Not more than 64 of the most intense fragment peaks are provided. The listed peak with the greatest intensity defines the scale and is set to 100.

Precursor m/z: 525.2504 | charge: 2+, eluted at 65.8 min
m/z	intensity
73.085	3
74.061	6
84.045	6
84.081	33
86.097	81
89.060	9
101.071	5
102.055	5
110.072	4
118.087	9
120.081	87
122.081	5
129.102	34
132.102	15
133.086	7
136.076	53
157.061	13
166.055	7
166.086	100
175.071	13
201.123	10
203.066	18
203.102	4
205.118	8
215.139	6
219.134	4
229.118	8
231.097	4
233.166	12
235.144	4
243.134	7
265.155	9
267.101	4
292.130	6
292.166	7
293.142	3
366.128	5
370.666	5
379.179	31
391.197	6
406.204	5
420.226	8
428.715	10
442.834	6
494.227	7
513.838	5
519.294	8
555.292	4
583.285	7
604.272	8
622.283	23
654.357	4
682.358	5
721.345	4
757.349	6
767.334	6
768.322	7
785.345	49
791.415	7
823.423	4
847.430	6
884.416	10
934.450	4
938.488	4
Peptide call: SDYKQYVF
Confidence: 0.99
Mods: none; Elemental formula: C50H68N10O15; Theoretical neutral mass: 1048.4866 Da; Intensity explained: 57%; Backbone bonds with an ion: 6 of 7; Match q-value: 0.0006; Source protein: Flotillin-2 (FLOT2, Q14254); Organism: Homo sapiens; Neutral mass: 1048.486 Da; Residues whose order the peaks leave open: S1-D2
Assignments: 166.09 -> y1, 265.16 -> y2, 847.43 -> y6, 203.07 -> b2, 366.13 -> b3, 494.23 -> b4, 622.28 -> b5, 785.35 -> b6, 884.42 -> b7, 604.27 -> b5-H2O, 767.33 -> b6-H2O, 768.32 -> b6-NH3, 175.07 -> a2, 757.35 -> a6, 292.13 -> internal QY, 292.17 -> internal YK, 391.20 -> internal QYV, 420.23 -> internal YKQ, 519.29 -> internal KQYV, 583.29 -> internal YKQY, 84.05 -> Imm-Q-NH3, 84.08 -> Imm-K-NH3, 101.07 -> Imm-Q, 120.08 -> Imm-F, 136.08 -> Imm-Y

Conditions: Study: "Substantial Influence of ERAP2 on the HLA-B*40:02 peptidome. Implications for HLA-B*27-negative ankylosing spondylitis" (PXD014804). Material from Homo sapiens was analysed. Sample details: strain: HMy2.C1R transfected with HLA-B*40:02; material: B lymphoblastoid cells; extract: HLA class I-bound peptides (W6/32 immunoaffinity, acid elution). Digestion enzyme: none used. Acquisition: HCD on Q Exactive.